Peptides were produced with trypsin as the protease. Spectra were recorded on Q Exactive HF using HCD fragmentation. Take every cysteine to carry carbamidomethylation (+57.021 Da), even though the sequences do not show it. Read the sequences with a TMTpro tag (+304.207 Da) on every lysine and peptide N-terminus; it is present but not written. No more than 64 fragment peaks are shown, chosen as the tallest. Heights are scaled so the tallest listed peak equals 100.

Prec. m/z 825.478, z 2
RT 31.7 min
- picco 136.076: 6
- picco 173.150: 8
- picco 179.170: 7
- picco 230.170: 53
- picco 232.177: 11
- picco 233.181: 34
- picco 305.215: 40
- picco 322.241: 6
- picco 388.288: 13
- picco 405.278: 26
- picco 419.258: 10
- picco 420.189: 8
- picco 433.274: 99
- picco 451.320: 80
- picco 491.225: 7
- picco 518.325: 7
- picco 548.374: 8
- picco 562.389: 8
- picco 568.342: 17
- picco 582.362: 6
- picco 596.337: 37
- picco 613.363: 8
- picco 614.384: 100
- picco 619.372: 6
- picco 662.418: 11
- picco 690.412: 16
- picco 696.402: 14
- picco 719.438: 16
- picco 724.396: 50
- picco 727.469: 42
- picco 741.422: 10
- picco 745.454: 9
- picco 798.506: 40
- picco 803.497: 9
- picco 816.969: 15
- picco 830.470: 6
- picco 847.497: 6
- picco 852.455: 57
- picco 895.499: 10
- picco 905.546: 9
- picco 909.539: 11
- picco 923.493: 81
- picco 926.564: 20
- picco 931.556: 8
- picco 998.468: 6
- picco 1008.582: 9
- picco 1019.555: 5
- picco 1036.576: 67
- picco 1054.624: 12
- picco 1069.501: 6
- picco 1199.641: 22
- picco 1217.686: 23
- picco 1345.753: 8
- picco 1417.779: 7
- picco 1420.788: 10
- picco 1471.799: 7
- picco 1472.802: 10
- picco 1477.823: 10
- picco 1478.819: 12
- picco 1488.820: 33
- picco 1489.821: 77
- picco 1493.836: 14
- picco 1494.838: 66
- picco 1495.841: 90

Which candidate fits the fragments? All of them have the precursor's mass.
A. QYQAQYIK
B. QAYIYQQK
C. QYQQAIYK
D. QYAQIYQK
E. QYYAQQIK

Choice C, QYQQAIYK.

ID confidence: 99%
Fragment assignments: 451.320 [y1], 614.384 [y2], 727.469 [y3], 798.506 [y4], 926.564 [y5], 1054.624 [y6], 1217.686 [y7], 433.274 [b1], 596.337 [b2], 724.396 [b3], 852.455 [b4], 923.493 [b5], 1036.576 [b6], 1199.641 [b7], 909.539 [y5-NH3], 1019.555 [b6-NH3], 405.278 [a1], 568.342 [a2], 696.402 [a3], 895.499 [a5], 1008.582 [a6], 816.969 [prec-NH3²⁺], 420.189 [int YQQ], 491.225 [int YQQA], 136.076 [imm. Y], 305.215 [whole tag]